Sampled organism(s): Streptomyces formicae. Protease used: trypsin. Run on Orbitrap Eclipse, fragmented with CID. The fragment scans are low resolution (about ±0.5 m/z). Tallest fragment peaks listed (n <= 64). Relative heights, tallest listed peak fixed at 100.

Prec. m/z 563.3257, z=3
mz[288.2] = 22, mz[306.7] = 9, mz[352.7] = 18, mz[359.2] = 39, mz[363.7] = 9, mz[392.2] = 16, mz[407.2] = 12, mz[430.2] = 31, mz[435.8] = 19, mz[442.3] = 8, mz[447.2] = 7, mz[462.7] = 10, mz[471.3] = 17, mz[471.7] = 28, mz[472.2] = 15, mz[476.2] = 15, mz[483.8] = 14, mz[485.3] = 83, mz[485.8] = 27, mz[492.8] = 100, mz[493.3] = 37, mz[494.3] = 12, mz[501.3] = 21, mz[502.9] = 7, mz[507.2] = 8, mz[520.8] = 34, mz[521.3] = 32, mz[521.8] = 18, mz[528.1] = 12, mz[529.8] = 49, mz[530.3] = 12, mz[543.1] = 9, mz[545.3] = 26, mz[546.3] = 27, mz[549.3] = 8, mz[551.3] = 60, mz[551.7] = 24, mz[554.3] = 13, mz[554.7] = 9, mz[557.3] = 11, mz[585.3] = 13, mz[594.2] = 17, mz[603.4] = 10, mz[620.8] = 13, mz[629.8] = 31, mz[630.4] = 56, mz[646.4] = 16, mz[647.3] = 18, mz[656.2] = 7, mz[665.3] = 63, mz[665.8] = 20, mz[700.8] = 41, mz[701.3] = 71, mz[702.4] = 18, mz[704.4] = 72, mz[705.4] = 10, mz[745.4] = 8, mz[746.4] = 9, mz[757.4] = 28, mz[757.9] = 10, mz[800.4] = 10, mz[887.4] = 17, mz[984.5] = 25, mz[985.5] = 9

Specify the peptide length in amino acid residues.
15 amino acid residues.

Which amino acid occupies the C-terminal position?
Arginine (R)

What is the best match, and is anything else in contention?
(tmtpro)-AAVGTPSVAEAAALR [confident, 99%]

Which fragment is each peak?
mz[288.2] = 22 y2, mz[306.7] = 9 n/a, mz[352.7] = 18 n/a, mz[359.2] = 39 y3, mz[363.7] = 9 n/a, mz[392.2] = 16 n/a, mz[407.2] = 12 n/a, mz[430.2] = 31 y4, mz[435.8] = 19 n/a, mz[442.3] = 8 n/a, mz[447.2] = 7 b2, mz[462.7] = 10 n/a, mz[471.3] = 17 n/a, mz[471.7] = 28 n/a, mz[472.2] = 15 n/a, mz[476.2] = 15 n/a, mz[483.8] = 14 n/a, mz[485.3] = 83 b8-H2O++, mz[485.8] = 27 n/a, mz[492.8] = 100 y10++, mz[493.3] = 37 n/a, mz[494.3] = 12 n/a, mz[501.3] = 21 y5, mz[502.9] = 7 n/a, mz[507.2] = 8 n/a, mz[520.8] = 34 b9-H2O++, mz[521.3] = 32 n/a, mz[521.8] = 18 n/a, mz[528.1] = 12 n/a, mz[529.8] = 49 b9++, mz[530.3] = 12 n/a, mz[543.1] = 9 n/a, mz[545.3] = 26 n/a, mz[546.3] = 27 b3, mz[549.3] = 8 n/a, mz[551.3] = 60 n/a, mz[551.7] = 24 n/a, mz[554.3] = 13 n/a, mz[554.7] = 9 n/a, mz[557.3] = 11 precursor-H2O+++, mz[585.3] = 13 b4-H2O or b10-H2O++, mz[594.2] = 17 b10++, mz[603.4] = 10 b4, mz[620.8] = 13 n/a, mz[629.8] = 31 b11++, mz[630.4] = 56 y6, mz[646.4] = 16 n/a, mz[647.3] = 18 n/a, mz[656.2] = 7 b12-H2O++, mz[665.3] = 63 b12++, mz[665.8] = 20 n/a, mz[700.8] = 41 b13++, mz[701.3] = 71 y7, mz[702.4] = 18 y7 M+1, mz[704.4] = 72 b5, mz[705.4] = 10 b5 M+1, mz[745.4] = 8 n/a, mz[746.4] = 9 n/a, mz[757.4] = 28 b14++, mz[757.9] = 10 n/a, mz[800.4] = 10 y8, mz[887.4] = 17 y9, mz[984.5] = 25 y10, mz[985.5] = 9 y10 M+1

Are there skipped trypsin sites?
None were missed.

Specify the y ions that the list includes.
y2, y3, y4, y5, y6, y7, y8, y9 and y10.